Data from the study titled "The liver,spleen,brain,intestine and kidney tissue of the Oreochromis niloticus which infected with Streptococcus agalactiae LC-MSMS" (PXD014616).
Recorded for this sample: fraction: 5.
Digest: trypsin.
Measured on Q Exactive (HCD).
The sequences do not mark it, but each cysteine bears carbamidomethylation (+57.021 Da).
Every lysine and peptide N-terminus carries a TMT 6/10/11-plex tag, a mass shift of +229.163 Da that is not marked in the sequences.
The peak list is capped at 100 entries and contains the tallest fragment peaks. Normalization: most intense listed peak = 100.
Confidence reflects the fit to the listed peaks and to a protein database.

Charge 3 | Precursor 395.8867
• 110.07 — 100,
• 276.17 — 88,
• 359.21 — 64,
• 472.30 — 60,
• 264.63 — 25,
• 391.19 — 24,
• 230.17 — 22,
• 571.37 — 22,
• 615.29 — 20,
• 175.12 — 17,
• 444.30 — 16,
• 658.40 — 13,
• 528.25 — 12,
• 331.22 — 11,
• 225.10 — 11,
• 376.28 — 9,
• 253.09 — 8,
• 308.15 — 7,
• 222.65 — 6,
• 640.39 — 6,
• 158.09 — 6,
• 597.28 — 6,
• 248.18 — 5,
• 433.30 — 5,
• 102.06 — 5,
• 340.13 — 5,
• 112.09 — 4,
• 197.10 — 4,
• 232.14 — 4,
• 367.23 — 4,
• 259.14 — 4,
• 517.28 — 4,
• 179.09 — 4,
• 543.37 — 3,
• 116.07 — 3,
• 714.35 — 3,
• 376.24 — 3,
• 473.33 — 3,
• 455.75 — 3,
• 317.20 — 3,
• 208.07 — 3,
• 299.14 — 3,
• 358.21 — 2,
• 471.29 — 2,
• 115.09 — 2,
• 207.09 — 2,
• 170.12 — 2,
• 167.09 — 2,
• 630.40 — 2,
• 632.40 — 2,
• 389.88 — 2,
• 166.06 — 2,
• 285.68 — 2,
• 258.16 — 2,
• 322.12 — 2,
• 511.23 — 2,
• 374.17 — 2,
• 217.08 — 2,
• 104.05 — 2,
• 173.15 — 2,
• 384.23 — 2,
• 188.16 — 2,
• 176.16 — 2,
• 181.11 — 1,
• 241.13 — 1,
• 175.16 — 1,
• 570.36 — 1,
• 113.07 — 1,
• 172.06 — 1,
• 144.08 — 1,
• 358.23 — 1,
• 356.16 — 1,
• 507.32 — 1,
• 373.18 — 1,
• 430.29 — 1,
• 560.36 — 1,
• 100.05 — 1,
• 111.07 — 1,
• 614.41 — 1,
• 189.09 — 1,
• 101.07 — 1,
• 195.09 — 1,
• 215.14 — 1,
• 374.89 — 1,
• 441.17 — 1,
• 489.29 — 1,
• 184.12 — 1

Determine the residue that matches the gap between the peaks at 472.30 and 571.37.
The peaks are 99.07 apart, matching valine (V) with residue mass 99.07.

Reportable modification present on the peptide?
No.

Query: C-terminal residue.
R = arginine.

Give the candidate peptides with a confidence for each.
EIVSHDTR, confident, 99%

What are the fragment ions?
102.06 = immonium E | 110.07 = immonium H | 112.09 = immonium R-NH3 | 158.09 = y_1-NH3 | 175.12 = y_1 | 189.09 = internal DT-CO | 197.10 = internal SH-CO | 207.09 = internal SH-H2O | 217.08 = internal DT | 225.10 = internal SH | 230.17 = tag ion | 253.09 = internal HD | 258.16 = y_2-H2O | 259.14 = y_2-NH3 | 264.63 = y_4 2+ | 276.17 = y_2 | 299.14 = y_5-H2O 2+ | 308.15 = y_5 2+ | 322.12 = internal SHD-H2O | 331.22 = a_1 | 340.13 = internal SHD | 359.21 = b_1 | 373.18 = y_3-H2O | 374.17 = y_3-NH3 | 389.88 = p-H2O 3+ | 391.19 = y_3 | 441.17 = internal SHDT | 444.30 = a_2 | 455.75 = b_6 2+ | 472.30 = b_2 | 511.23 = y_4-NH3 | 528.25 = y_4 | 543.37 = a_3 | 571.37 = b_3 | 597.28 = y_5-H2O | 615.29 = y_5 | 630.40 = a_4 | 640.39 = b_4-H2O | 658.40 = b_4 | 714.35 = y_6

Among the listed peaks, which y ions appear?
y1, y2, y3, y4, y5 and y6.

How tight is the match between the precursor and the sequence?
From the calculated m/z, 395.8857, an error of +2.6 ppm follows.